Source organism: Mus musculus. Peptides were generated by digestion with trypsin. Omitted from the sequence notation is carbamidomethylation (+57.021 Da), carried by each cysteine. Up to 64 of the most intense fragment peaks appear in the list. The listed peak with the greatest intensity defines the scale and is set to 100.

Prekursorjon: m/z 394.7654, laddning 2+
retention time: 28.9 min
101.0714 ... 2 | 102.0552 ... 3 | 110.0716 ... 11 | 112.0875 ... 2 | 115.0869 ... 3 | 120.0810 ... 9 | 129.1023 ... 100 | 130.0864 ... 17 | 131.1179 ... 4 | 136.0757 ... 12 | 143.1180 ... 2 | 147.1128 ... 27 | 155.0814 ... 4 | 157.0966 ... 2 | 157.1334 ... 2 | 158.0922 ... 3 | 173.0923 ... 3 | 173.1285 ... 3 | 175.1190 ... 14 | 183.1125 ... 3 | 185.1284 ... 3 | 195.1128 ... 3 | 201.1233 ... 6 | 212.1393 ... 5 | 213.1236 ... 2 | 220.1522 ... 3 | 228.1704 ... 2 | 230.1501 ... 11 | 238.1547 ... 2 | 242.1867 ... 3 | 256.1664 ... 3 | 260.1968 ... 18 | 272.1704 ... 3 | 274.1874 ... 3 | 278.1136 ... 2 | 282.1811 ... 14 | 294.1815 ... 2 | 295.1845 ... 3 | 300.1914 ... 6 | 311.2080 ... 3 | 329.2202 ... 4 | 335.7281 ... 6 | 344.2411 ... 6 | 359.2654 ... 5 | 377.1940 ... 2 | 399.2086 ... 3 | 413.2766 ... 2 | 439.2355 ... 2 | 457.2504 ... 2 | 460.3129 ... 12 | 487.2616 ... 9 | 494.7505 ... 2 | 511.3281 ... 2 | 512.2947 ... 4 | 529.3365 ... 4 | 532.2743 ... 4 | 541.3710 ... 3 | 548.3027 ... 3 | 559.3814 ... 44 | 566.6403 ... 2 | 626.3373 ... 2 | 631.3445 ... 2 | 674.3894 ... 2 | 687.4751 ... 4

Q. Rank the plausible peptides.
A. TKVTVLK (confidence 99%)

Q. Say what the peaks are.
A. 147.11: y(1) +K, 260.20: y(2) +L, 359.27: y(3) +V, 460.31: y(4) +T, 559.38: y(5) +V, 687.48: y(6) +K, 344.24: y(6)(2+), 230.15: b(2) +TK, 329.22: b(3) +V, 529.34: b(5) +TV, 129.10: y(1)-H2O, 130.09: y(1)-NH3, 242.19: y(2)-H2O, 541.37: y(5)-H2O, 335.73: y(6)-NH3(2+), 212.14: b(2)-H2O, 213.12: b(2)-NH3, 311.21: b(3)-H2O, 511.33: b(5)-H2O, 256.17: b(5)-H2O(2+), 282.18: int(VTV-H2O), 300.19: int(VTV), 413.28: int(VTVL)

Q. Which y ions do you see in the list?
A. y1, y2, y3, y4, y5 and y6.

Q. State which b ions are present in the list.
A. b2, b3 and b5.